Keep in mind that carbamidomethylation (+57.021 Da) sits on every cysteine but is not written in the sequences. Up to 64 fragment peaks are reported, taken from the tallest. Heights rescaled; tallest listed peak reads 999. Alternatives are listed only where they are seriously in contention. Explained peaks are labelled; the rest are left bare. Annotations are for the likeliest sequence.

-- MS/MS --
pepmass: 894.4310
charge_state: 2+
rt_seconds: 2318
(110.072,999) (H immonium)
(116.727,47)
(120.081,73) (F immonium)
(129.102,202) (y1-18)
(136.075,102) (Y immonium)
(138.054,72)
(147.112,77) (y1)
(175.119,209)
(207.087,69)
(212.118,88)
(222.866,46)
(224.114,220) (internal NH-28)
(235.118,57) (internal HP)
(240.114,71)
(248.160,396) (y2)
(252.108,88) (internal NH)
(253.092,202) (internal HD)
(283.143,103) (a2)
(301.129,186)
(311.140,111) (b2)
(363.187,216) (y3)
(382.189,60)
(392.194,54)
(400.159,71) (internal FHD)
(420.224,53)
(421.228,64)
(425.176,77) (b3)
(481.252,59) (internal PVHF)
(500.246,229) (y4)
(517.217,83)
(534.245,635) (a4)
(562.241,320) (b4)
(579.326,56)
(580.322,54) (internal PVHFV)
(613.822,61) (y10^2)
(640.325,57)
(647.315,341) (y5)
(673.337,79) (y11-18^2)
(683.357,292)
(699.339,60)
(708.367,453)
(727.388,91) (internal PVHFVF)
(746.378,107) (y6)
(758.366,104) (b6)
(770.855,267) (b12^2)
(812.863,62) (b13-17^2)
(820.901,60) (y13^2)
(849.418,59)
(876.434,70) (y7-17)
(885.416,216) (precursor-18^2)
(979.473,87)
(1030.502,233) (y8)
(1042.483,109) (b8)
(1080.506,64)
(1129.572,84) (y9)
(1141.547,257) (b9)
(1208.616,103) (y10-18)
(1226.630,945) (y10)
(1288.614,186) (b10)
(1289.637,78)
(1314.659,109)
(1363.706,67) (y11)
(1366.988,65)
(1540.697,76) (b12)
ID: FYNHPVHFVFHDTK
Probability correct: 0.90
Theoretical neutral mass: 1786.8580 Da
Error: -5.9 ppm
Matched intensity: 76%
Protein match: Metal transporter CNNM4 (CNNM4, Q6P4Q7)
Taxon: Homo sapiens

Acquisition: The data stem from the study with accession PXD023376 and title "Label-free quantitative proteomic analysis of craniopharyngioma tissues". The analysed material came from Homo sapiens. Frozen tumor tissue digested with trypsin; label-free nanoLC-MS/MS on Ultimate 3000 RSLC with EASY-Spray C18 50 cm column coupled to Q Exactive Plus, data-dependent top-15 HCD acquisition. The sample: material: tumor tissue; clinical group: papillary craniopharyngioma. Proteins were digested with trypsin. The spectra come from Q Exactive Plus, and fragmentation was by HCD.